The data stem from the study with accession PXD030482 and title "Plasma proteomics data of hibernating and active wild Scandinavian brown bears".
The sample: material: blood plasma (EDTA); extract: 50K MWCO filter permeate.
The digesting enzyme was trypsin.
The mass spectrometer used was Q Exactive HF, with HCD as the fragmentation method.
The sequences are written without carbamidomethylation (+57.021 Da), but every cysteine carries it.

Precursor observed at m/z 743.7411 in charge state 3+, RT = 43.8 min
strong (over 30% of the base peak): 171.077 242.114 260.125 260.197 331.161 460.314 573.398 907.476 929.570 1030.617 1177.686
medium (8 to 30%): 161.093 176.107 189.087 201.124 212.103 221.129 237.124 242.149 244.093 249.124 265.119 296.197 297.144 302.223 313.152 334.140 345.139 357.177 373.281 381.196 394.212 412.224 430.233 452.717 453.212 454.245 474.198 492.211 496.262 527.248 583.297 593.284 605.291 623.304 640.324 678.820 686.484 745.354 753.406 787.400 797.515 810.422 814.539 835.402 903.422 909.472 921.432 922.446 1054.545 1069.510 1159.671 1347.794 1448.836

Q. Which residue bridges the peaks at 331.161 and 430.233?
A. The two peaks differ by 99.072; this matches valine (V), residue mass 99.068.

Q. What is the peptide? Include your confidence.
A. STAAVSTYTGIFTDQLLSILK, probability 99%

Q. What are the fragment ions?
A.
y10	1177.686
y9	1030.617
y4	460.314
b3-H2O	242.114
b4	331.161
b2-H2O	171.077
y8	929.570
y5	573.398
b3	260.125
y2	260.197
b2	189.087
y6	686.484
y7	814.539
b5	430.233
internal FTDQ	492.211
y12	1347.794
b4-H2O	313.152
a2	161.093
b5-H2O	412.224
internal LS	201.124
y7-NH3	797.515
y3	373.281
internal FT-CO	221.129
y10-H2O	1159.671
y13	1448.836
internal QL	242.149
internal DQL	357.177
internal DQ	244.093
internal TDQ	345.139
internal TY	265.119
internal FT	249.124
b10-H2O	921.432
internal TY-CO	237.124
Likely also present: SRHPDLESFFGTASTGNIFPGGLSPSHR, charge 4, m/z 743.62; its peaks: y4 496.262, y5 583.297, b5 593.284, y7 753.406, y8 810.422, b7 835.402, y9 907.476, b8 922.446, y10 1054.545, b9 1069.510